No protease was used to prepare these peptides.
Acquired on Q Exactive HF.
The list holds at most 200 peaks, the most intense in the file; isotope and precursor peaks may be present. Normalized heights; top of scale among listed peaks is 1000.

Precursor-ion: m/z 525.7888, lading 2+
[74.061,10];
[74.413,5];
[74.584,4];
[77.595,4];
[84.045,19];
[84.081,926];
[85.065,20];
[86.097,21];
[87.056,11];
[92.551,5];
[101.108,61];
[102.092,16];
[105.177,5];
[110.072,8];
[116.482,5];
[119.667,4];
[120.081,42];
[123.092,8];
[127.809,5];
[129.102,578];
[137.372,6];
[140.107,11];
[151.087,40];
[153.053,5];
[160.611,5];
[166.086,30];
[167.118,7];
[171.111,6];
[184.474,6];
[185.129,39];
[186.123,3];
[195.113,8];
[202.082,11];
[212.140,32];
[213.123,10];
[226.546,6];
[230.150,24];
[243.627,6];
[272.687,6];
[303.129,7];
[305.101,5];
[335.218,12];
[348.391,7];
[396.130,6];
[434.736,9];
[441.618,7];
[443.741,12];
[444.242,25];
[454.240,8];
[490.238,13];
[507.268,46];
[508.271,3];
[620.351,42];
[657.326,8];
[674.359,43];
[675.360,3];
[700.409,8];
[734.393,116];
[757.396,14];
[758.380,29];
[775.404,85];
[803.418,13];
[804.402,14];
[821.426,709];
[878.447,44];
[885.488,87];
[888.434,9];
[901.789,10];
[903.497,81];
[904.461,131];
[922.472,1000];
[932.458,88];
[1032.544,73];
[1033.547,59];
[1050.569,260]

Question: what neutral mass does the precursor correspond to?
Using (m/z − 1.00728) × 2, the mass is 1049.563 Da.

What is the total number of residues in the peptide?
Its length is 9 residues.

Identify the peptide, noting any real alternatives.
KTSNIRANF, 99%

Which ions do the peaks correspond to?
y8 = 922.472; imm K-NH3 = 84.081; y7 = 821.426; prec = 1050.569; y8-H2O = 904.461; y6 = 734.393; b8 = 885.488; a1 = 101.108; y4 = 507.268; y5 = 620.351; imm F = 120.081; b2-H2O = 212.140; y1 = 166.086; b2 = 230.150; imm L/I = 86.097; y7-NH3 = 804.402; y7-H2O = 803.418; y4-NH3 = 490.238; internal SN = 202.082; imm N = 87.056; imm T = 74.061; b2-NH3 = 213.123; b8-NH3++ = 434.736; b6 = 700.409; internal TSN = 303.129; y4 M+1 = 508.271